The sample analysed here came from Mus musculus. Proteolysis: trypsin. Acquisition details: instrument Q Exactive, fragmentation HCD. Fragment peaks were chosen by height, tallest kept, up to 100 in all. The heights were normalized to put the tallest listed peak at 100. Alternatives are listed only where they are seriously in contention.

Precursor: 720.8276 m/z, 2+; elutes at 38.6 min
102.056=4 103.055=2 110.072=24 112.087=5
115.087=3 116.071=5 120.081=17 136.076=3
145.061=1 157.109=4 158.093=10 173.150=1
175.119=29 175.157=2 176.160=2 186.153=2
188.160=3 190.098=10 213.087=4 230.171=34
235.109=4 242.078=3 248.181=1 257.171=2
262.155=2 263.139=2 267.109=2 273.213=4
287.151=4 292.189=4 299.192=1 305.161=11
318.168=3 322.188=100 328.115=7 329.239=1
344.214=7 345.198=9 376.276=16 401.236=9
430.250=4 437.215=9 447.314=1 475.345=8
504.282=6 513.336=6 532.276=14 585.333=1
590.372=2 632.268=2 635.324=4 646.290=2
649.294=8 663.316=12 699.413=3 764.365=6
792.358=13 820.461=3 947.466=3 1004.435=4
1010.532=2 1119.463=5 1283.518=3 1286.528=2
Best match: (tmt)-NGMMEPDDFR
Chance of being right: 0.99
Mass error: +2.1 ppm | Intensity explained: 68% | Cleavages seen: 8 of 9 | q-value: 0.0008 | Organism: Mus musculus | Precursor neutral mass: 1439.641 Da | Order not fixed by the main ion series: P6-D7
Annotation: {"Imm-E": 102.06, "Imm-R-NH3": 112.09, "Imm-F": 120.08, "y1-H2O": 157.11, "y1-NH3": 158.09, "y1": 175.12, "internal PD": 213.09, "whole tag": 230.17, "y2-NH3": 305.16, "y2": 322.19, "internal PDD": 328.12, "b1": 344.21, "b2": 401.24, "y3": 437.22, "a3": 504.28, "b3": 532.28, "y5-NH3": 632.27, "a4": 635.32, "b4-NH3": 646.29, "y5": 649.29, "b4": 663.32, "a5": 764.37, "b5": 792.36, "b7": 1004.44, "b8": 1119.46}